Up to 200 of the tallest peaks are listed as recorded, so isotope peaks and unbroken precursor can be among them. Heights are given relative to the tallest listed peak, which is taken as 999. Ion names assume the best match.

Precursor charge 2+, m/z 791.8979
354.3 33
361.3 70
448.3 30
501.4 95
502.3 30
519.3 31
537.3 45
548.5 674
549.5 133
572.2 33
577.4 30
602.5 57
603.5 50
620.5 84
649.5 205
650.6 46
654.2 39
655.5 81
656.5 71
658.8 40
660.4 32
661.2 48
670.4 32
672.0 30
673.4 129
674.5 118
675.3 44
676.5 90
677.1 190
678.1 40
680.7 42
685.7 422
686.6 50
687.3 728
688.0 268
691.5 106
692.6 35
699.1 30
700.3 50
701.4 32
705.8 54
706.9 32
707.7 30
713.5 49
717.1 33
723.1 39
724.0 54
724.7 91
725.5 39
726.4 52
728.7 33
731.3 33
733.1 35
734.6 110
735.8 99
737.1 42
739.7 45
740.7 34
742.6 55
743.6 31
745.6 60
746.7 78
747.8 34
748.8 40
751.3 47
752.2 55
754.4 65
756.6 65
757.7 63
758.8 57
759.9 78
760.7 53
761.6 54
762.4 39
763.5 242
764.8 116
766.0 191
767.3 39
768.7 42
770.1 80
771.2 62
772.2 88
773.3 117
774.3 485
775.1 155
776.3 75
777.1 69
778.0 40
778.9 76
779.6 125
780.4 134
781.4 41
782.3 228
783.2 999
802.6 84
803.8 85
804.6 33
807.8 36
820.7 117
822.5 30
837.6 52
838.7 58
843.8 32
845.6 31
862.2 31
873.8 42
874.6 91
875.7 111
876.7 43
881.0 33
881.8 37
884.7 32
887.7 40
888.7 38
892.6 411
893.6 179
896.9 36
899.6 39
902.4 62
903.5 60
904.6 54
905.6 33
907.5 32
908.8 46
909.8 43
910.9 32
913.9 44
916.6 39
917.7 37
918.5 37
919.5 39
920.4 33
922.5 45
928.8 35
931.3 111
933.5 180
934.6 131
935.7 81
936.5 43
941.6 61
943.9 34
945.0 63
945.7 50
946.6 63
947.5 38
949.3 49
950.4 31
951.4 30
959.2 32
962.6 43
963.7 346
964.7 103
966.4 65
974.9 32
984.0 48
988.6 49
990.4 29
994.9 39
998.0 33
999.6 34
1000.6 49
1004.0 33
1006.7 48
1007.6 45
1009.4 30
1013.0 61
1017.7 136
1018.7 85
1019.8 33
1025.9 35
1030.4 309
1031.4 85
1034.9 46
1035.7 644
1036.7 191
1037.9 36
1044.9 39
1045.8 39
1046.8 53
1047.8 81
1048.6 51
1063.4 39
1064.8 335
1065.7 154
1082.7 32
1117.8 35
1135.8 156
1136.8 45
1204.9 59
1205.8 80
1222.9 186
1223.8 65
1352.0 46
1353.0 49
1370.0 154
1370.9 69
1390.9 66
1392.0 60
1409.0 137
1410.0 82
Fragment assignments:
548.5  y4
649.5  y5
763.5  y6
892.6  y7
963.7  y8
1064.8  y9
1135.8  y10
1222.9  y11
1370.0  y12
685.7  y12²⁺
361.3  b3
620.5  b6
691.5  b7
820.7  b8
1035.7  b10
1409.0  b13
745.6  y6-H2O
874.6  y7-H2O
945.7  y8-H2O
1047.8  y9-NH3
1117.8  y10-H2O
501.4  b5-H2O
602.5  b6-H2O
802.6  b8-H2O
916.6  b9-H2O
1017.7  b10-H2O
783.2  precursor-H2O²⁺
549.5  y4+i
650.6  y5+i
692.6  b7+i
893.6  y7+i
964.7  y8+i
1036.7  b10+i
1048.6  y9-NH3+i
1065.7  y9+i
1136.8  y10+i
1223.8  y11+i
1370.9  y12+i
1410.0  b13+i
Candidate peptides:
  NVFSATAENTPYLR [high]
Modifications: none; Monoisotopic mass: 1581.7787 Da; Error: +1.6 ppm; Source protein: Beta-glucuronidase C-terminal domain-containing protein (SELMODRAFT_105931, D8S0W9); Protein positions: 365-378; Precursor neutral mass: 1581.781 Da

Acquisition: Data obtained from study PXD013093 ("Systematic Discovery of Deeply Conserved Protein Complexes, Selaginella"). The sample was prepared from Selaginella moellendorffii. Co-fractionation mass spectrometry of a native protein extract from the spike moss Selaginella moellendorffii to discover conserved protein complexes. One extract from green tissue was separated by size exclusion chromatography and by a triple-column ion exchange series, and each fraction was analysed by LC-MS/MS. Sample details: run type: fraction series; material: green tissue; extract: native protein extract, size exclusion chromatography; fraction: SEC fraction 26. Enzyme used for proteolysis: trypsin. These spectra were measured on Orbitrap Fusion Lumos. Fragment m/z values are accurate only to about 0.5.